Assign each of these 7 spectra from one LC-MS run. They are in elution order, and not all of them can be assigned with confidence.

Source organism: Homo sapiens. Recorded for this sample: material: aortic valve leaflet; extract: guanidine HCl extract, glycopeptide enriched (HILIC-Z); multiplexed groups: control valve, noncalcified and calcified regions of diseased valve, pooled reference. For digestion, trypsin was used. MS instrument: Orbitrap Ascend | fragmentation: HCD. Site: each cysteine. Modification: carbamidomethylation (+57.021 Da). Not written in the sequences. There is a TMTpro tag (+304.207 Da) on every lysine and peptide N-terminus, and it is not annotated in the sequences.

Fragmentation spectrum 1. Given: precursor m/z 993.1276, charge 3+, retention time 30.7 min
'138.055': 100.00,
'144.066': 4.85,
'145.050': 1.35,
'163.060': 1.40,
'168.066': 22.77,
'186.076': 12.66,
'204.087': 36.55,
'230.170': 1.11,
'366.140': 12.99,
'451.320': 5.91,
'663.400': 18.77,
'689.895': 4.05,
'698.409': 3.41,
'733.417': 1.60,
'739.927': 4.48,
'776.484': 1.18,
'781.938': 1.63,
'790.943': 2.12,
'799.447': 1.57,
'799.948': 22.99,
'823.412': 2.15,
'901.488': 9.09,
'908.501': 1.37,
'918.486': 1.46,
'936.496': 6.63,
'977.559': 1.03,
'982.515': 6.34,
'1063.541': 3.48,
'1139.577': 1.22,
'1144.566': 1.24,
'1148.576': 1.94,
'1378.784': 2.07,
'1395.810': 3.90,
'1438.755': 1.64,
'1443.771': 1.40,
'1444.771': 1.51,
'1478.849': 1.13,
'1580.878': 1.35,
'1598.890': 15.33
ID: N[+1581.5551]NSIPDK (90%)
Formula: C108[13C]14H203N15[15N]4O64
Calculated monoisotopic mass: 2976.3565 Da
Taxon: Homo sapiens
Fragment ions: 138.06 HexNAc fragment, 144.07 HexNAc fragment, 168.07 HexNAc-2H2O, 186.08 HexNAc-H2O, 204.09 HexNAc, 366.14 HexHexNAc, 451.32 y(1), 663.40 y(3), 698.41 Y0 2+, 733.42 b(4), 776.48 y(4), 799.95 Y1 2+, 901.49 Y2 2+, 977.56 y(6), 982.52 Y3 2+, 1063.54 Y4 2+, 1144.57 Y5 2+, 1395.81 Y0, 1598.89 Y1

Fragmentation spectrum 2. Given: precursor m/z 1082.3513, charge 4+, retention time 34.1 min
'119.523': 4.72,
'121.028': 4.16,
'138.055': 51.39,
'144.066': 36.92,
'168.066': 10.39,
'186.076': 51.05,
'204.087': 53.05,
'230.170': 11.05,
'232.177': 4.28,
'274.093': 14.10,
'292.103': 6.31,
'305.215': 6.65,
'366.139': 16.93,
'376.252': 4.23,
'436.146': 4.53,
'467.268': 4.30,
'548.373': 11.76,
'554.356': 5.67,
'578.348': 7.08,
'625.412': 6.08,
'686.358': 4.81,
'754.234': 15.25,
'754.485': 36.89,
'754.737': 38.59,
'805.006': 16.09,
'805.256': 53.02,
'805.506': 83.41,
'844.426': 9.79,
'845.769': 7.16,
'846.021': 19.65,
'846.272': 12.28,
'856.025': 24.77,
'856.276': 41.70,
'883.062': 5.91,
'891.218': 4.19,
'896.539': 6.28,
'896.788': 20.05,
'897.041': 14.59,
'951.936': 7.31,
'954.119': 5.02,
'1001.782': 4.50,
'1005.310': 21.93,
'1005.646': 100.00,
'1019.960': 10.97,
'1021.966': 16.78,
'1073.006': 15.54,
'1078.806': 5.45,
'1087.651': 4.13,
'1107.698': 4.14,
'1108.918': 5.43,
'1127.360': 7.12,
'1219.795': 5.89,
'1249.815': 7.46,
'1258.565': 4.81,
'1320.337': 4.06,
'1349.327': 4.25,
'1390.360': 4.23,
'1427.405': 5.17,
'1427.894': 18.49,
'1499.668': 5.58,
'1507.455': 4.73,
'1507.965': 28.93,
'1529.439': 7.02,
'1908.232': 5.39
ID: not identified

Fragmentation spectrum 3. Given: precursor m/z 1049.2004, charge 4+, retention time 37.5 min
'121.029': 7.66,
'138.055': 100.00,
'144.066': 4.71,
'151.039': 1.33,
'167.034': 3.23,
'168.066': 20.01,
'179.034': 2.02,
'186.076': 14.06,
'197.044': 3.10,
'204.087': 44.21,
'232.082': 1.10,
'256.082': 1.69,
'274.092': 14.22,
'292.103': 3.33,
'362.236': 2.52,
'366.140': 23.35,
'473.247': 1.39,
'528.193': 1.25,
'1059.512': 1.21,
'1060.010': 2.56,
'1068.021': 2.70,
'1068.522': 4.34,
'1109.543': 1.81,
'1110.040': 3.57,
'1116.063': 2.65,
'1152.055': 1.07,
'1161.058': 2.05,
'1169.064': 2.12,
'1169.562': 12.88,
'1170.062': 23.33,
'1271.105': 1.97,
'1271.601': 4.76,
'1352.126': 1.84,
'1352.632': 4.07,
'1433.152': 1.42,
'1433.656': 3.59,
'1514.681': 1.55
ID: not identified

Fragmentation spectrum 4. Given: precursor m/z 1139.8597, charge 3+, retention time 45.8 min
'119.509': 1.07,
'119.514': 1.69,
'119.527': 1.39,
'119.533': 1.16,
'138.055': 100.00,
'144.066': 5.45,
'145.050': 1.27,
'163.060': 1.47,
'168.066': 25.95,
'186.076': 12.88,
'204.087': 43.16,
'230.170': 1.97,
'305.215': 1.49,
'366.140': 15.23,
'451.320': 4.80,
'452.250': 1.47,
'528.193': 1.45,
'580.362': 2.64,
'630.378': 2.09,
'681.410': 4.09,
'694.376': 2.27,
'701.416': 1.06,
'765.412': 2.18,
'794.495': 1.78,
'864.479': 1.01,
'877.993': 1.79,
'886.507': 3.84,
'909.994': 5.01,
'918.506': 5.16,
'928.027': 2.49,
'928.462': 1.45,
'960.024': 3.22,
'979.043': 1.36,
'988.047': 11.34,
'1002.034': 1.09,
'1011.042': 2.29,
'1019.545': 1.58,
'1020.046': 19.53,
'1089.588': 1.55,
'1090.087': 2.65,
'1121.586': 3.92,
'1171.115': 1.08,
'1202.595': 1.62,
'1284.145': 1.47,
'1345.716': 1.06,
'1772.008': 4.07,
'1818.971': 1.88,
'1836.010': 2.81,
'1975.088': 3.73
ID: M[+15.9949]LEAYN[+1581.5551]LTEK (90%)
Formula: C129[13C]14H235N17[15N]4O70S
Calculated monoisotopic mass: 3416.5546 Da
Taxon: Homo sapiens
Fragment ions: 138.06 HexNAc fragment, 144.07 HexNAc fragment, 168.07 HexNAc-2H2O, 186.08 HexNAc-H2O, 204.09 HexNAc, 305.22 tag ion, 366.14 HexHexNAc, 451.32 y(1), 452.25 b(1), 528.19 Hex2HexNAc, 580.36 y(2), 630.38 b(3)-CH4SO, 681.41 y(3), 694.38 b(3), 701.42 b(4)-CH4SO, 765.41 b(4), 794.50 y(4), 864.48 b(5)-CH4SO, 918.51 Y0 2+, 1020.05 Y1 2+, 1121.59 Y2 2+, 1836.01 Y0

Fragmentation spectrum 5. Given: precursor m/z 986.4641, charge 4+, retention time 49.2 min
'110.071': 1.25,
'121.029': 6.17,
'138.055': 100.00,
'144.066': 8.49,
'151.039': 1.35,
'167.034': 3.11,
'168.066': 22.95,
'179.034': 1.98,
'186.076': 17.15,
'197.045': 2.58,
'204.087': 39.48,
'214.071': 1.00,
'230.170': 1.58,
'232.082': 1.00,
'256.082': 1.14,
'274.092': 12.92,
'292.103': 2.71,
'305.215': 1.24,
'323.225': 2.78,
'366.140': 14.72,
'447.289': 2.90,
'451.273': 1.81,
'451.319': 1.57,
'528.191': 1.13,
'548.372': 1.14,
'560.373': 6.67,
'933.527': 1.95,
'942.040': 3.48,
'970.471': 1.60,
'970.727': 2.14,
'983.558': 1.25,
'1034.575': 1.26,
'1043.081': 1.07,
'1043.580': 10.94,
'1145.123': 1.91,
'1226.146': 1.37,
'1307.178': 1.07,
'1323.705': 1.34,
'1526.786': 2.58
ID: AAIPSALDTNSSK carrying about 2060 Da of N-glycan of unsettled composition (90%)
Fragment ions: 138.06 HexNAc fragment, 144.07 HexNAc fragment, 168.07 HexNAc-2H2O, 186.08 HexNAc-H2O, 204.09 HexNAc, 274.09 NeuAc-H2O, 292.10 NeuAc, 305.22 tag ion, 366.14 HexHexNAc, 447.29 b(2), 451.32 y(1), 528.19 Hex2HexNAc, 560.37 b(3), 942.04 Y0 2+, 1043.58 Y1 2+, 1145.12 Y2 2+, 1226.15 Y3 2+, 1307.18 Y4 2+, 1323.71 y(10)

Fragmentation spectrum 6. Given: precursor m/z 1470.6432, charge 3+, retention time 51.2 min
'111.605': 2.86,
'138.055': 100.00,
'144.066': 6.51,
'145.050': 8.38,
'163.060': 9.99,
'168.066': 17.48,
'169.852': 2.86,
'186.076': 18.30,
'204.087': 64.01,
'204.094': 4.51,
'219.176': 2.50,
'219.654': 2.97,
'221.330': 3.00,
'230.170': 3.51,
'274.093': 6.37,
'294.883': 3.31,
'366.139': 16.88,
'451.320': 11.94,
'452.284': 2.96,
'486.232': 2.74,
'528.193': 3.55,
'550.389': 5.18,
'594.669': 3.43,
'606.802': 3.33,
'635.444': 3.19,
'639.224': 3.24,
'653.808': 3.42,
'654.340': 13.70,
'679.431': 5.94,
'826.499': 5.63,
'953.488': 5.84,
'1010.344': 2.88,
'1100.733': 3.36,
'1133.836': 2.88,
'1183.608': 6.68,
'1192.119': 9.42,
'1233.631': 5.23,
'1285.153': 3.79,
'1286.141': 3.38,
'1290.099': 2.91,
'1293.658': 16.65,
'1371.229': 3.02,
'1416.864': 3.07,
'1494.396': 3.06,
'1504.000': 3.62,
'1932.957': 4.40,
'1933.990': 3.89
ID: FSDGLESN[+2026.6870]SSTQFEVK (90%)
Formula: C168[13C]14H291N23[15N]4O96
Calculated monoisotopic mass: 4408.9070 Da
Fragment ions: 138.06 HexNAc fragment, 144.07 HexNAc fragment, 168.07 HexNAc-2H2O, 186.08 HexNAc-H2O, 204.09 HexNAc, 366.14 HexHexNAc, 451.32 y(1), 452.28 b(1), 528.19 Hex2HexNAc, 550.39 y(2), 654.34 b(3), 679.43 y(3), 826.50 y(4), 953.49 b(6), 1192.12 Y0 2+, 1293.66 Y1 2+

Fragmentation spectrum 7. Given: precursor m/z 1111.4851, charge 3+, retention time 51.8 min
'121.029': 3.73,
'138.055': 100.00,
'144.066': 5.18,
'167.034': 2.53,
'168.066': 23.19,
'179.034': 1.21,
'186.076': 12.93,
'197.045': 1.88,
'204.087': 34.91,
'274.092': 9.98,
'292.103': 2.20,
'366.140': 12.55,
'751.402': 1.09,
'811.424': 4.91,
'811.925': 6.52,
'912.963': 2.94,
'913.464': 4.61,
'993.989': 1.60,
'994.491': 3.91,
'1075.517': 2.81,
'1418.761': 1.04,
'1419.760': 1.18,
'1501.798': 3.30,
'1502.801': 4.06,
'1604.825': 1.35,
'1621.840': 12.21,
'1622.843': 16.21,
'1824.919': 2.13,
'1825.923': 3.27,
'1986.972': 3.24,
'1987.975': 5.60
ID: no peptide assigned